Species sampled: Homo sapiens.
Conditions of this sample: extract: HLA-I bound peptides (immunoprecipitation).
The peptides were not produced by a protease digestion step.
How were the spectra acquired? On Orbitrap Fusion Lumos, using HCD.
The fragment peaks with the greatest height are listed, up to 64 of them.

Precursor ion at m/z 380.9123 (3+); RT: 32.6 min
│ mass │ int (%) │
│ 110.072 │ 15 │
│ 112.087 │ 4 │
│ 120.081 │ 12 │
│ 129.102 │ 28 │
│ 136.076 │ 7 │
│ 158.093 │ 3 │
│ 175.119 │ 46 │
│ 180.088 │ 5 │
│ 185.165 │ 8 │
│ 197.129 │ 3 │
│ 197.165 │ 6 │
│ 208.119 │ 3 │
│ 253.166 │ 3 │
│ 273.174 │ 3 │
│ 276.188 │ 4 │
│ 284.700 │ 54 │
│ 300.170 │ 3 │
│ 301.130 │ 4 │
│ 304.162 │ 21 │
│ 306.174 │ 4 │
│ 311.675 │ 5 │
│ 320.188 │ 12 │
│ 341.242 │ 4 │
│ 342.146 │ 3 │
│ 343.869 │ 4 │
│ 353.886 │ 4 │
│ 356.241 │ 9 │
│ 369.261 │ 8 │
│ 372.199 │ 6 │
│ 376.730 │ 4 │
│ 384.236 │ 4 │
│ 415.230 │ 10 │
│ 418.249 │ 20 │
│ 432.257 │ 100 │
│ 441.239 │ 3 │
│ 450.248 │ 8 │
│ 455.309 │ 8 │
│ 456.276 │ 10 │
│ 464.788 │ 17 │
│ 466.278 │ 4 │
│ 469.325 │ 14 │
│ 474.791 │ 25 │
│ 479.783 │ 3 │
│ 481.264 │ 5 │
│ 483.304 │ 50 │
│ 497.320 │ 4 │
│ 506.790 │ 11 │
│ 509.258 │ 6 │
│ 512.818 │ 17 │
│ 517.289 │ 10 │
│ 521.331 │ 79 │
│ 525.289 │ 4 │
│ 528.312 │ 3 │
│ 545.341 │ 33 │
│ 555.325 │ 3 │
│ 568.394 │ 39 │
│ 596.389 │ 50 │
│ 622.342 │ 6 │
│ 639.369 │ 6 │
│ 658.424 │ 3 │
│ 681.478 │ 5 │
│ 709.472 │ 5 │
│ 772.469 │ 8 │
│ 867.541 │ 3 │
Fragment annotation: y(3) 432.257, y(8)++ 521.331, b(5) 596.389, b(4) 483.304, y(1) 175.119, a(5) 568.394, y(4) 545.341, y(2) 304.162, y(7)++ 464.788, y(8)-NH3++ 512.818, y(3)-NH3 415.230, y(7)-NH3++ 456.276, y(6) 772.469, a(2) 185.165, a(4) 455.309, b(3) 369.261, a(6) 681.478, b(6) 709.472, internal-LRN 384.236, b(4)-NH3 466.278, internal-LRNI 497.320, imm R-NH3 112.087, y(3)-NH3++ 208.119, y(1)-NH3 158.093, y(4)++ 273.174, y(5) 658.424, y(4)-NH3 528.312
Top candidate: VLRNIIKER - very high, 99%
Chemical formula: C50H93N17O13
Mass error: +1.0 ppm
Protein match: Cytochrome P450 20A1 (CYP20A1, Q6UW02)
Protein positions: 234-242
Species: Homo sapiens
Precursor neutral mass: 1139.715 Da
Order not fixed by the main ion series: none
Probably co-isolated: RTNHIGWVR, 3+, precursor 380.21. Ions: b(3) 372.199, b(4) 509.258, y(4) 517.289, b(5) 622.342